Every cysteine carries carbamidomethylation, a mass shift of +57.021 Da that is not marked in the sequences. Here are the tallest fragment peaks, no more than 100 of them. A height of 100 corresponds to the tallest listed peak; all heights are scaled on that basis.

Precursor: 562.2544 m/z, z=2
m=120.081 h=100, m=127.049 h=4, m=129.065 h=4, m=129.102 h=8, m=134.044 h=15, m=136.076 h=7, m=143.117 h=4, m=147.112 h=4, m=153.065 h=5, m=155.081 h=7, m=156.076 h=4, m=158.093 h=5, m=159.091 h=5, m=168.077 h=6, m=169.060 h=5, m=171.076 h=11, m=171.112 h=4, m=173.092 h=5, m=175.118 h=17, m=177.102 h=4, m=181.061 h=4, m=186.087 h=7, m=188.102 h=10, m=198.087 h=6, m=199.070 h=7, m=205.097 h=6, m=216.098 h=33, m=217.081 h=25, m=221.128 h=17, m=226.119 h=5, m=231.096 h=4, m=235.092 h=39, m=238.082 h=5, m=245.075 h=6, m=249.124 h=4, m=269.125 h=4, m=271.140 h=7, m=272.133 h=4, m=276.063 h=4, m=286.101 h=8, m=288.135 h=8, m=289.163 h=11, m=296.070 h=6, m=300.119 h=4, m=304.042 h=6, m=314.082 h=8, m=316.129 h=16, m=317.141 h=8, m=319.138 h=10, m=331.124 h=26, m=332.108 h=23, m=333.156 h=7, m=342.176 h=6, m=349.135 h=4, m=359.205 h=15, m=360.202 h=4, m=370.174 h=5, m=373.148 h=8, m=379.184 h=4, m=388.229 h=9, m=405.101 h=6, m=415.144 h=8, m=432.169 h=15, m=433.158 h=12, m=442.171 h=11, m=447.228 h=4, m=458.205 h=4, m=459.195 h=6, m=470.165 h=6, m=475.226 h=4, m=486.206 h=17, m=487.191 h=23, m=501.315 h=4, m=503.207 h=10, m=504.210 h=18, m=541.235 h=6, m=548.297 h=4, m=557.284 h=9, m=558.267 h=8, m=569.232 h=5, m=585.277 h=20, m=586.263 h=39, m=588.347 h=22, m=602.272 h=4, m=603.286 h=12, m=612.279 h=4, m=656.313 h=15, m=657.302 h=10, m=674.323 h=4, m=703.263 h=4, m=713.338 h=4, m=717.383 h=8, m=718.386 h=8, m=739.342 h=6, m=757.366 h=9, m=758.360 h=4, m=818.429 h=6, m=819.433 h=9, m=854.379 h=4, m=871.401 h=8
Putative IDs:
* QGFGNVATNTD, confident
Molecular formula: C46H70N14O19
Theoretical neutral mass: 1122.4942 Da
Explained intensity: 59%
Cleavages seen: 7 of 10
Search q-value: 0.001
From protein: Fibrinogen beta chain (FGB, P02675)
Precursor neutral mass: 1122.494 Da
Specificity: one end was not made by the enzyme
Order taken from the database: Q1-G2, G4-V6
Explained peaks:
y1 134.04
y2 235.09
y3 349.14
b2 186.09
b3 333.16
b6 603.29
b7 674.32
y2-18 217.08
y3-18 331.12
y3-17 332.11
y4-18 432.17
y4-17 433.16
y5-18 503.21
y6-18 602.27
b2-18 168.08
b2-17 169.06
b3-17 316.13
b4-17 373.15
b5-18 486.21
b5-17 487.19
b6-18 585.28
b6-17 586.26
b7-18 656.31
b7-17 657.30
b8-18 757.37
b9-18 871.40
a2 158.09
internal VA-28 143.12
internal AT-18 155.08
internal VA 171.11
internal AT 173.09
internal GF-28 177.10
internal TN-28 188.10
internal TN-18 198.09
internal GF 205.10
internal TN 216.10
internal GNV 271.14
internal FGN 319.14
internal GNVA 342.18
imm. F 120.08

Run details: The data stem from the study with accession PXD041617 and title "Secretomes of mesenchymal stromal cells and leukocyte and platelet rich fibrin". Taxonomy: Homo sapiens. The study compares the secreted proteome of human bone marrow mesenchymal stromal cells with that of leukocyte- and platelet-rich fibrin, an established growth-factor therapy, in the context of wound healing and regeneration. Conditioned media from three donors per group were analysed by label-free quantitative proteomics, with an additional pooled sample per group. Sample details: material: L-PRF conditioned medium; extract: conditioned medium, 3 kDa ultrafiltration. Protein digestion was performed with trypsin. Instrument and fragmentation method: LTQ Orbitrap Elite, HCD.